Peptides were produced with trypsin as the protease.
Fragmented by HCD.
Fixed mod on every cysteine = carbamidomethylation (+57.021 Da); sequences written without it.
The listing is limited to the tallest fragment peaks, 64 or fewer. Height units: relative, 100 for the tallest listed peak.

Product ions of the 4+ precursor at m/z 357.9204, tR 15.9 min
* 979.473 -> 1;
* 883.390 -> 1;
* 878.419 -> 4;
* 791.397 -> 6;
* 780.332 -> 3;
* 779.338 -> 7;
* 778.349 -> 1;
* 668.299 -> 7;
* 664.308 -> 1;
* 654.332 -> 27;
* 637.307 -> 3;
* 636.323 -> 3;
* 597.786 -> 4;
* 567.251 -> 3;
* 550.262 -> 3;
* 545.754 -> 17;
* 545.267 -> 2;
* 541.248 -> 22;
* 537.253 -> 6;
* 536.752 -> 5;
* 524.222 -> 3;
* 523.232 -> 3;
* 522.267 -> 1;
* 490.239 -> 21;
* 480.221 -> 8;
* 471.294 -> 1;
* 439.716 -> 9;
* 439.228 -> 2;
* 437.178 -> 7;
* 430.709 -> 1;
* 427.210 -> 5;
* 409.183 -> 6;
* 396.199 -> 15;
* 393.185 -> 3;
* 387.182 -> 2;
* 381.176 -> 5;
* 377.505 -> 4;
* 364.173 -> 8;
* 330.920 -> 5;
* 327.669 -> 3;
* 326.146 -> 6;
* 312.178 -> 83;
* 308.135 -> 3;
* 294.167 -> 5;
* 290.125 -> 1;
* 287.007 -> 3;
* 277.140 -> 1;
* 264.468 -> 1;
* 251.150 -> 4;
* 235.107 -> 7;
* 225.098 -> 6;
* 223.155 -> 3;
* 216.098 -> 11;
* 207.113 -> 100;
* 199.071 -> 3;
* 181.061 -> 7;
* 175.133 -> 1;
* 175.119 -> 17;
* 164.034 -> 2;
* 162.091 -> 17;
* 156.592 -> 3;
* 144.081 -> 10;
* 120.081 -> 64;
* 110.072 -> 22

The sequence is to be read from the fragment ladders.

A precursor at m/z 357.9204 with charge 4+ means a neutral mass of 1427.652 Da.

y ladder (C-terminus first), start = water + proton (19.018):
y1 175.119: +156.101 = R
y2 312.178: +137.059 = H
y3 427.210: +115.032 = D
y4 541.248: +114.038 = N
y5 654.332: +113.084 = L/I
y6 791.397: +137.065 = H
y7 878.419: +87.022 = S
y8 979.473: +101.054 = T
From the final y ion to the whole peptide (MH+): 449.19 = a gap (residues unknown)

Putting the steps together: <gap 449.19>TSHLNDHR. This is not a full sequence. L stands for leucine or isoleucine, which have the same mass.

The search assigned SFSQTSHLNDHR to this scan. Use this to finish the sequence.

Gap 449.19 -> SFSQ (449.191)
Whole peptide: calculated 1427.654 Da, measured 1427.652.

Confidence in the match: very high, 99%
Labelled peaks: Imm-H 110.072; Imm-F 120.081; y2++ 156.592; y1 175.119; a2 207.113; int. SQ 216.098; int. HL-CO 223.155; int. SH 225.098; b2 235.107; int. HL 251.150; y6+++ 264.468; y2-H2O 294.167; int. TSH-H2O 308.135; y2 312.178; int. TSH 326.146; y5++ 327.669; y6++ 396.199; y3 427.210; y7-H2O++ 430.709; int. TSHL 439.228; y7++ 439.716; int. HLND 480.221; y8++ 490.239; y4-H2O 523.232; y4-NH3 524.222; y4 541.248; y9-H2O++ 545.267; y9-NH3++ 545.754; y10++ 597.786; y5-H2O 636.323; y5-NH3 637.307; y5 654.332; y6 791.397; y7 878.419; y8 979.473